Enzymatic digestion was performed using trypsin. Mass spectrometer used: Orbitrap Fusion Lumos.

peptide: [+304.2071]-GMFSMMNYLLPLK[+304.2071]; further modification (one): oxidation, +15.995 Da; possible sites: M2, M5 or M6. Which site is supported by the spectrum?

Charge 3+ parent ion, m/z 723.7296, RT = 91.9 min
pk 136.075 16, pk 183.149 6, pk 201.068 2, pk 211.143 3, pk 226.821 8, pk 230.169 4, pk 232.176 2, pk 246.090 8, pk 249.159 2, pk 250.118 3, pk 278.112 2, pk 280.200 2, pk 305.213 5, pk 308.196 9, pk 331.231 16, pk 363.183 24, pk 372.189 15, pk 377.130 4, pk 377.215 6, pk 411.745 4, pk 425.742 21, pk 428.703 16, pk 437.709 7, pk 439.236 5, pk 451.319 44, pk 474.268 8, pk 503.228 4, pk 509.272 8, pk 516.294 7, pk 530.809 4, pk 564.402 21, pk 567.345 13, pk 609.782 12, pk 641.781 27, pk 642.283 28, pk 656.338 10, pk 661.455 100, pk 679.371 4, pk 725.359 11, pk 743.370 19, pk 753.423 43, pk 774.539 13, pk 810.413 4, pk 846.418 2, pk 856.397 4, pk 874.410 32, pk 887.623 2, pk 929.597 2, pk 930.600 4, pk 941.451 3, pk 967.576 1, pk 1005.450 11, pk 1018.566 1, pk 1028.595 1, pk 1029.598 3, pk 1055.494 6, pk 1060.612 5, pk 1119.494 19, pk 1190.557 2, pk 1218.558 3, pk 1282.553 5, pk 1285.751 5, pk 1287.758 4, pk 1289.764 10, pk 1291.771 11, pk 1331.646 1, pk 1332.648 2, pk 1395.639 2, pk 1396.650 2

Localized to M2: [+304.2071]-GM[+15.9949]FSMMNYLLPLK[+304.2071]. Evidence: b2 at 509.272, b3 at 656.338 and b4 at 743.370. Fits M2. Does not fit M5. A modification at M2 accounts for b3 at 656.338, b4 at 743.370 and b5 at 874.410, whereas one at M6 does not.

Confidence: very strong, 99%
Marked peaks: 136.075 (immonium Y); 183.149 (int(LP-CO)); 211.143 (int(LP)); 246.090 (int(MN)); 250.118 (int(NY-CO)); 278.112 (int(NY)); 305.213 (intact tag); 331.231 (y3²⁺); 377.130 (int(MMN)); 451.319 (y1); 509.272 (b2); 564.402 (y2); 656.338 (b3); 661.455 (y3); 679.371 (b4-CH4SO); 725.359 (b4-H2O); 743.370 (b4); 774.539 (y4); 810.413 (b5-CH4SO); 846.418 (a5); 856.397 (b5-H2O); 874.410 (b5); 887.623 (y5); 941.451 (b6-CH4SO); 1005.450 (b6); 1055.494 (b7-CH4SO); 1119.494 (b7); 1218.558 (b8-CH4SO); 1282.553 (b8); 1331.646 (b9-CH4SO); 1332.648 (b9-CH4SO isotope); 1395.639 (b9); 1396.650 (b9 isotope)